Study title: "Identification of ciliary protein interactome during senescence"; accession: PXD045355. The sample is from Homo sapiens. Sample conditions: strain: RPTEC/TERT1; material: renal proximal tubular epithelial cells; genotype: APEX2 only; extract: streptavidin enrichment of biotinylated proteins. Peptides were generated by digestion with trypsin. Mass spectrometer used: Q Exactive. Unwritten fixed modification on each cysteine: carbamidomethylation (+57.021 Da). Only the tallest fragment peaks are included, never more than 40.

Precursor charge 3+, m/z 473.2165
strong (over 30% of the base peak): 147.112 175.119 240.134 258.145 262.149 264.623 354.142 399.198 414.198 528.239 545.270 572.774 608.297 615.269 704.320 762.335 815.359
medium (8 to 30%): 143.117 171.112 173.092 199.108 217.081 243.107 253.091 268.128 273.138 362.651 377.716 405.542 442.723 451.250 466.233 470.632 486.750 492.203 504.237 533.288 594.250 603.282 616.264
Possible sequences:
1. PTSQNQFSEHDK 90%
Formula: C59H88N18O23; Theoretical neutral mass: 1416.6270 Da; Matched intensity: 36%; Order not shown by the fragments: P1-T2, S3-Q4, H10-D11
Peak identities: y1 at 147.112; a2 at 171.112; b2 at 199.108; a3 at 258.145; y4²⁺ at 264.623; b3-H2O at 268.128; internal SEH at 354.142; y3 at 399.198; b4 at 414.198; b5 at 528.239; y5 at 615.269; y6 at 762.335